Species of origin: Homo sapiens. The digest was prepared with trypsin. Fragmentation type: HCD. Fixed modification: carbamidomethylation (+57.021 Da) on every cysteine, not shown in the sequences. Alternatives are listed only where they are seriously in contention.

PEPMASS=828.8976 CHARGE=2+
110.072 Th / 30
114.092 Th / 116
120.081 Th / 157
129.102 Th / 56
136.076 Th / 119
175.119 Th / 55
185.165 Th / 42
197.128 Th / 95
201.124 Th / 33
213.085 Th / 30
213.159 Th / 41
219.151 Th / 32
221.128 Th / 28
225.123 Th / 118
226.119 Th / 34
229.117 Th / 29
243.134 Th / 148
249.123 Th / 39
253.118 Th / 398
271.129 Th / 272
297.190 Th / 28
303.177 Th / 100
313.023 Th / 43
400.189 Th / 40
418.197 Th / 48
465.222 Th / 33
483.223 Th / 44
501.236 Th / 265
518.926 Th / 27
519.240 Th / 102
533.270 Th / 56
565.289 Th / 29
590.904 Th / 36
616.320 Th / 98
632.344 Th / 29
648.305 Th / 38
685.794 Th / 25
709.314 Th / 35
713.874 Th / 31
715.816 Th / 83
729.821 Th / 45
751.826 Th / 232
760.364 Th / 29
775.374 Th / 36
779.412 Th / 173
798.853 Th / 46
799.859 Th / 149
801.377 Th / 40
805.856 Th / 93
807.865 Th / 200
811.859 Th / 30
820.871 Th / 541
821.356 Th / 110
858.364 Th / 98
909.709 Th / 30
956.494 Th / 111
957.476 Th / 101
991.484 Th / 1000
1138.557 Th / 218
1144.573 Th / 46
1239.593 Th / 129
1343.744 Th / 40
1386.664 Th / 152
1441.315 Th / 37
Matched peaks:
175.119	y1 +R
303.177	y3 +GA
533.270	y5 +TE
632.344	y6 +V
779.412	y7 +F
991.484	y9 +PD
1138.557	y10 +F
1239.593	y11 +T
1386.664	y12 +F
271.129	b2 +[Acetyl]-VE
418.197	b3 +F
519.240	b4 +T
253.118	b2-18
400.189	b3-18
501.236	b4-18
648.305	b5-18
114.092	a1
243.134	a2
201.124	int. VT
213.085	int. PD
221.128	int. FT-28
249.123	int. FT
120.081	imm(F)
Best candidate: [Acetyl]-VEFTFPDFVTEGAR (near certain, 99%)
PTMs: acetylation on the N-terminus
Chemical formula: C77H109N17O24
Calculated mass: 1655.7831 Da
Error: -1.5 ppm
Protein match: Aurora kinase A (AURKA, O14965)
Position in protein: 344-357
Species: Homo sapiens
Neutral mass: 1655.781 Da
Order taken from the database: V1-E2, P6-D7, T10-E11, G12-A13